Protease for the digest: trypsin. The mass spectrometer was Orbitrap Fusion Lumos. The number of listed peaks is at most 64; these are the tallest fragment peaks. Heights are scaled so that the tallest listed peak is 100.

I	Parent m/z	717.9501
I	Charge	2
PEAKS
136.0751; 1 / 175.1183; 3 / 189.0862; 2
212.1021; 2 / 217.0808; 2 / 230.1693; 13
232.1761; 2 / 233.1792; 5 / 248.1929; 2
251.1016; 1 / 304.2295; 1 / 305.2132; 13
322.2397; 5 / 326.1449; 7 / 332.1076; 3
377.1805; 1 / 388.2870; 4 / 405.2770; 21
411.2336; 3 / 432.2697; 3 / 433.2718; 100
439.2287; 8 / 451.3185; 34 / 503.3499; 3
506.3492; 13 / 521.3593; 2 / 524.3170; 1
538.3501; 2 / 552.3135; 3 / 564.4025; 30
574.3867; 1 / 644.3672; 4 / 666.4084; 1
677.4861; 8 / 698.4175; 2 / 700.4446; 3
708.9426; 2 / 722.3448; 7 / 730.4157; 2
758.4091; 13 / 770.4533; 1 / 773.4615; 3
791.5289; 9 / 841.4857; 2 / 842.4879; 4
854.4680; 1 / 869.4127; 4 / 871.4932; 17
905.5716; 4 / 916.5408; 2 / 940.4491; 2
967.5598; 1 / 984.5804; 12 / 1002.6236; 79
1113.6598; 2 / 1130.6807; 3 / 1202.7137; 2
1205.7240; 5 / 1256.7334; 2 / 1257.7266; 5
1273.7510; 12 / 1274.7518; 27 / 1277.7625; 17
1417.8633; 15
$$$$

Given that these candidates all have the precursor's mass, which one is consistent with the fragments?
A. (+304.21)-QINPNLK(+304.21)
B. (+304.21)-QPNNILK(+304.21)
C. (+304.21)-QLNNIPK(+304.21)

(+304.21)-QPNNILK(+304.21), candidate B.

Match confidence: confident
Marked peaks:
451.32	y1+
564.40	y2+
677.49	y3+
791.53	y4+
905.57	y5+
1002.62	y6+
433.27	b1+
644.37	b3+
758.41	b4+
871.49	b5+
984.58	b6+
854.47	b5-NH3+
405.28	a1+
730.42	a4+
708.94	precursor-H2O++
212.10	PN internal
326.14	PNN internal
439.23	PNNI internal
552.31	PNNIL internal
305.21	whole tag